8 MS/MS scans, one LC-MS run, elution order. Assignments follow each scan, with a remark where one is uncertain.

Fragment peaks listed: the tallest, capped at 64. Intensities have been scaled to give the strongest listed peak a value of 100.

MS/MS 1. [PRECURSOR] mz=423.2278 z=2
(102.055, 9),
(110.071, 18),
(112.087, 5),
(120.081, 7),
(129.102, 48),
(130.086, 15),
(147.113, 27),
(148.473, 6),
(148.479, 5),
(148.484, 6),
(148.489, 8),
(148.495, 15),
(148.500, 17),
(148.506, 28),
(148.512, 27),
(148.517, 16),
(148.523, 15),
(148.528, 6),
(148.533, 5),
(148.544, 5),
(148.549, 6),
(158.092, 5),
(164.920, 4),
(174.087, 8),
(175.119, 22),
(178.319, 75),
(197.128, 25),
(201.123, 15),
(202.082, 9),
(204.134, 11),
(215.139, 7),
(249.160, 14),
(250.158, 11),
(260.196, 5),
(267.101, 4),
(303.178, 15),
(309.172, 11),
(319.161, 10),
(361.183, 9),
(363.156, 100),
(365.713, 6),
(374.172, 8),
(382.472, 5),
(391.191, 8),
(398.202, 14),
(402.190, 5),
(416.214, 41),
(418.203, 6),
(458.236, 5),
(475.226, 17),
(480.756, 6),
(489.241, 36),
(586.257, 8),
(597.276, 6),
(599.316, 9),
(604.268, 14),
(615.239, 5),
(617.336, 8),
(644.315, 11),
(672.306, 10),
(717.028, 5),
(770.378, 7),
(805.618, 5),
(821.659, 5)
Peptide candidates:
1. KLDADQR [highly likely]
Modifications: none | Mass error: +0.9 ppm | Cleavages seen: 5 of 6
Ion assignments:
  489.241 y_4
  175.119 y_1
  303.178 y_2
  604.268 y_5
  586.257 y_5-18
  418.203 y_3
  158.092 y_1-17
  112.087 immonium R-17

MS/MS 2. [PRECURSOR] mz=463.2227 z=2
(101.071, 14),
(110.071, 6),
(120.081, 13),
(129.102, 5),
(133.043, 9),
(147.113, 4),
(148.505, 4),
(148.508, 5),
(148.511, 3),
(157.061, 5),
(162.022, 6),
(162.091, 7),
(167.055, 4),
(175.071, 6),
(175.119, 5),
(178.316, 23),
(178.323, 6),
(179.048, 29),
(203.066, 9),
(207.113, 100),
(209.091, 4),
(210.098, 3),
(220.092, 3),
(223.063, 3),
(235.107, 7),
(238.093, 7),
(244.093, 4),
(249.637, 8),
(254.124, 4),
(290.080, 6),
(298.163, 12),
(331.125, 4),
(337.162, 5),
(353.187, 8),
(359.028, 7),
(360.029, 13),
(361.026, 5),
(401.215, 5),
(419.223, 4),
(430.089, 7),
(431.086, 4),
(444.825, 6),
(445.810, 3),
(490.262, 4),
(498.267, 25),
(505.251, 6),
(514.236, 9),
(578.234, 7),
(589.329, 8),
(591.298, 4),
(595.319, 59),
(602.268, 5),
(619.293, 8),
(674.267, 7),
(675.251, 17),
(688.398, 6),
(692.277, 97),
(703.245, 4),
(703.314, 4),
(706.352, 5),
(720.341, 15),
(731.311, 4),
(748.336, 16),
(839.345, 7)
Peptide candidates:
1. SDQPPPER [more likely than not]
Ion assignments:
  595.319 y_5
  498.267 y_4
  101.071 immonium Q
  298.163 y_5^2
  203.066 b_2
  353.187 y_6-18^2
  249.637 y_4^2
  175.071 a_2
  706.352 y_6-17
  401.215 y_3
  175.119 y_1
  331.125 b_3
Probable co-eluting peptide: SFNRNEC(cam), charge 2, m/z 463.69; its peaks: y_1 179.048, b_2 235.107, b_4 505.251, y_4 578.234, b_5 619.293, y_5 692.277, b_6 748.336, y_6 839.345

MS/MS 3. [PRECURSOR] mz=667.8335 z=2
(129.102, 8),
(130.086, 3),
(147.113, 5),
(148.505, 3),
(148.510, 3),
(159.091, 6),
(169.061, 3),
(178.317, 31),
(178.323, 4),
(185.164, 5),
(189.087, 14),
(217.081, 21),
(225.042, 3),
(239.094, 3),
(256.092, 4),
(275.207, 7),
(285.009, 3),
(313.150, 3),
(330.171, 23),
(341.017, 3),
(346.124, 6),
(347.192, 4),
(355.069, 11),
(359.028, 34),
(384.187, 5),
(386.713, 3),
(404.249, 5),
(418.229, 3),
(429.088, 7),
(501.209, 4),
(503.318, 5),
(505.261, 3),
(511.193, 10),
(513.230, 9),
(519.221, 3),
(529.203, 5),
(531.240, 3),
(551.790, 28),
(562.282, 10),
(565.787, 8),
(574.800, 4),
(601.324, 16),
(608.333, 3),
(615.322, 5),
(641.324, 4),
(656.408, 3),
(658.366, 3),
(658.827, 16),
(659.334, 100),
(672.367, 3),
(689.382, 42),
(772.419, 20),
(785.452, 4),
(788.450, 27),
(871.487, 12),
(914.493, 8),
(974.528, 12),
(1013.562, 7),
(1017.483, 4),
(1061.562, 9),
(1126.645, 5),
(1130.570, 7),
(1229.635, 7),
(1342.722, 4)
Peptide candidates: unidentified
A peptide near this m/z would explain some peaks: SEEEKKTAGGIVLPGSAAEK, charge 3, m/z 667.69; its peaks: y_1 147.113, b_2 217.081, b_3 346.124, y_3 347.192, y_4 418.229, y_5 505.261, y_6 562.282, y_7 659.334, y_8 772.419, y_9 871.487, b_10 1017.483, b_11 1130.570, b_12 1229.635, b_13 1342.722

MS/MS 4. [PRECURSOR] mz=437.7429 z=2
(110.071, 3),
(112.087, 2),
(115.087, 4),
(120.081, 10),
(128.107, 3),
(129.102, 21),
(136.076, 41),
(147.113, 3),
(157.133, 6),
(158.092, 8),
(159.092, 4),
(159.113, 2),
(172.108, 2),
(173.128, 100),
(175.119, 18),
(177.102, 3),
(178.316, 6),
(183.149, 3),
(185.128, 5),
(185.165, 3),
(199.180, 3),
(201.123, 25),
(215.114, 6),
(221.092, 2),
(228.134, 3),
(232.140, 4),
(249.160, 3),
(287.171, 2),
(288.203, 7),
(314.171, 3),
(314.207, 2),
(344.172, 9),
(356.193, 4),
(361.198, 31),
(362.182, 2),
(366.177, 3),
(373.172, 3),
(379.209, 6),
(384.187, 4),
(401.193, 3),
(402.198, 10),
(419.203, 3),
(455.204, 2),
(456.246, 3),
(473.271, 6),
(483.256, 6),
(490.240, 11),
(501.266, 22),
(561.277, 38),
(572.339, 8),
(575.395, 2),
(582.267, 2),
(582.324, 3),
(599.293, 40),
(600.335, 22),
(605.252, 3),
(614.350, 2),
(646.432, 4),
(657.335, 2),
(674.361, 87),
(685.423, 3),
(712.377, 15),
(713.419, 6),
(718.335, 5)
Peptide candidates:
1. SILAEWR [more likely than not]
Ion assignments:
  173.128 a_2
  674.361 y_5
  561.277 y_4
  361.198 y_2
  201.123 b_2
  175.119 y_1
  490.240 y_3
  344.172 y_2-17
  158.092 y_1-17
  157.133 internal LA-28
  185.128 internal LA
  159.092 immonium W
  314.171 internal LAE
  314.207 b_3
  657.335 y_5-17
  112.087 immonium R-17
Probable co-eluting peptide: KGTDVVLYGFGR, charge 3, m/z 437.91; its peaks: y_2 232.140, b_3 287.171, y_3 379.209, b_4 402.198, b_5 501.266, y_5 599.293, b_6 600.335, y_6 712.377, b_7 713.419

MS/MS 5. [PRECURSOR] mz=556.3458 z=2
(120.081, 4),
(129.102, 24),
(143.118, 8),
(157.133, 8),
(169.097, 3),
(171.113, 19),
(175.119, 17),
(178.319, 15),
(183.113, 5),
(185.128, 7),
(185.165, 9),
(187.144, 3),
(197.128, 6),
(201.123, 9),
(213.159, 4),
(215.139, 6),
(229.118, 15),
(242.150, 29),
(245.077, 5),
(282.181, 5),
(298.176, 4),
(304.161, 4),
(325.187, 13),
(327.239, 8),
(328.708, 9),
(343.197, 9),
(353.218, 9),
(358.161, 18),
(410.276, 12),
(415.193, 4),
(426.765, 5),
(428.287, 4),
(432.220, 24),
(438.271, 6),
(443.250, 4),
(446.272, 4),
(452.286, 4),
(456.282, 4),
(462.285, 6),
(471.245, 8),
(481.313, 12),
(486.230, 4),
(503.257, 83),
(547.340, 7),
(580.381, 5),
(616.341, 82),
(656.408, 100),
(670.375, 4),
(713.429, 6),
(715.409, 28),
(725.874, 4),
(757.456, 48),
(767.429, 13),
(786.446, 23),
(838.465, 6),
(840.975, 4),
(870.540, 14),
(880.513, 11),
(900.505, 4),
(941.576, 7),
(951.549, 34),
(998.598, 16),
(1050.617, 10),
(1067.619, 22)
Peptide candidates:
1. LGALTPLSLAR [about even]
2. LGALTPLALSR [less likely]
More than one sequence is compatible with the scan.
Ion assignments, assuming the first:
  656.408 y_6
  757.456 y_7
  242.150 b_3
  171.113 b_2
  175.119 y_1
  998.598 y_10
  870.540 y_8
  343.197 internal GALT
  328.708 y_6^2
  143.118 a_2
  941.576 y_9
  547.340 parent-18^2
  438.271 b_5-18
  462.285 y_9-18^2
  426.765 y_8-18^2
  456.282 b_5
  428.287 a_5
  446.272 y_4
  298.176 internal PLS

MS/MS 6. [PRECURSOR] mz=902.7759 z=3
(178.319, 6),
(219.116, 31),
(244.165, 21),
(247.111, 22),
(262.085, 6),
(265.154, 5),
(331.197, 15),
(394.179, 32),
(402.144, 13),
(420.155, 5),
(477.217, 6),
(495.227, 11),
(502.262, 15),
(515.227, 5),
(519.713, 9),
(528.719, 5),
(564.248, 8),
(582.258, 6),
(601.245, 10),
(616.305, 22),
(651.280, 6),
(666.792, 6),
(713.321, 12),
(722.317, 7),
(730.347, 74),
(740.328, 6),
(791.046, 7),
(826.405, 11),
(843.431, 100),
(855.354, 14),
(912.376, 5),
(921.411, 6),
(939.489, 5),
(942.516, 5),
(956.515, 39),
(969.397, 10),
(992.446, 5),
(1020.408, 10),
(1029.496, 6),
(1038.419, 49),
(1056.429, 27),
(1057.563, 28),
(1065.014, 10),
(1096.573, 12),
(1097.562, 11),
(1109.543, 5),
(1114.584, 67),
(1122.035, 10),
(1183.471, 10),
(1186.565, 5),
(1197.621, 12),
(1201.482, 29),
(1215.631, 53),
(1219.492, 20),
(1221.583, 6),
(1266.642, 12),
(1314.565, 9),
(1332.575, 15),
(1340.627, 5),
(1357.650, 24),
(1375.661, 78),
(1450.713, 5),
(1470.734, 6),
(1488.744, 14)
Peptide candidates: unknown
A peptide near this m/z would explain some peaks: M(ox)VFTSSADGGSYIC(cam)TGTLLNNGNSPK, charge 3, m/z 903.08; its peaks: y_2 244.165, b_2 247.111, y_3 331.197, b_3 394.179, b_4 495.227, y_5 502.262, b_5 582.258, y_6 616.305, y_7 730.347, b_7 740.328, y_8 843.431, b_8 855.354, b_9 912.376, y_9 956.515, b_10 969.397, b_11 1056.429, y_10 1057.563, y_11 1114.584, y_12 1215.631, b_12 1219.492, b_13 1332.575, y_13 1375.661, y_14 1488.744

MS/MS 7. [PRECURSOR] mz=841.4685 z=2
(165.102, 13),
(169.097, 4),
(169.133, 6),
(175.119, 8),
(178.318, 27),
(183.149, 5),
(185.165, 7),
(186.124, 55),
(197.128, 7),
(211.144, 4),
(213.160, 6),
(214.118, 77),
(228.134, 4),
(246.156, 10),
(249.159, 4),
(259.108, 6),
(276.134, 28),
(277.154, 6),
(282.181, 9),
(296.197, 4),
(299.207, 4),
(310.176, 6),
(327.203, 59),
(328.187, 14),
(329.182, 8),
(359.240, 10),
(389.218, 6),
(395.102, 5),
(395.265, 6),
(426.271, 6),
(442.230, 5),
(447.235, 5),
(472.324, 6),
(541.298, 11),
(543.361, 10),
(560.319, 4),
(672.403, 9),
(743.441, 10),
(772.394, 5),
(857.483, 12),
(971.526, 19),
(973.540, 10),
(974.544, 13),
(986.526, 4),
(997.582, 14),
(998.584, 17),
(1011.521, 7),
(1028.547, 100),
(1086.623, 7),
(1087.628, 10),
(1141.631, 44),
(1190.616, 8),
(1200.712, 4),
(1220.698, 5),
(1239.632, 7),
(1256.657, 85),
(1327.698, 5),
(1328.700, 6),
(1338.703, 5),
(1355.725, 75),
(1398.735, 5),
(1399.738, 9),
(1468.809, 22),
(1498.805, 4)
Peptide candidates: unassigned
A peptide near this m/z would explain some peaks: FQLYFQPVVASQDPQLVLHYK, charge 3, m/z 840.78; its peaks: b_2 276.134, y_2 310.176, b_3 389.218, y_3 447.235, y_4 560.319, y_8 997.582, y_11 1327.698, y_12 1398.735

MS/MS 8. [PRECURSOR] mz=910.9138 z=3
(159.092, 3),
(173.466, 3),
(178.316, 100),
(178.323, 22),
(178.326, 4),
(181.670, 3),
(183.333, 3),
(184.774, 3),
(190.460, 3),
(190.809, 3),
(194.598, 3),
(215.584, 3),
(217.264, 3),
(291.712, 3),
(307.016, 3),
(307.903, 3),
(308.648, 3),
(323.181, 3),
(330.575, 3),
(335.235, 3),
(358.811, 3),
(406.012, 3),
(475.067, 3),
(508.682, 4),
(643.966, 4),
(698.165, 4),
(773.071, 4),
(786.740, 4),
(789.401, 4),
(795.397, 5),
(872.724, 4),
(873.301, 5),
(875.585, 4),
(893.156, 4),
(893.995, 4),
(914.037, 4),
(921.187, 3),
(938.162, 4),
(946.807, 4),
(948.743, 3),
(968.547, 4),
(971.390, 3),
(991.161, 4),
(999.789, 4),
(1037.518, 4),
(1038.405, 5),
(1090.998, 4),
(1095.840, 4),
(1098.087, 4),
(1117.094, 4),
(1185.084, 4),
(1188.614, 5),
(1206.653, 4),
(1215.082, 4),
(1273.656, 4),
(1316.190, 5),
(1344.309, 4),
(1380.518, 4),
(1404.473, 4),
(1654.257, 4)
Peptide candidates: unknown

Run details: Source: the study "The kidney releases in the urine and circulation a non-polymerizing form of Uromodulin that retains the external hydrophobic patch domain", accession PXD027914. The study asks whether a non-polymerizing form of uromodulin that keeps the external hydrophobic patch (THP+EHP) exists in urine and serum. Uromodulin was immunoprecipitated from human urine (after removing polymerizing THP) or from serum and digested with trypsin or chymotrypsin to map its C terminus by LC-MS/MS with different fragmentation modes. Sample details: organism: Homo sapiens; method: Orbitrap Fusion Lumos, trypsin digest, EThcD. For digestion, trypsin was used. For these spectra the fragmentation method was HCD.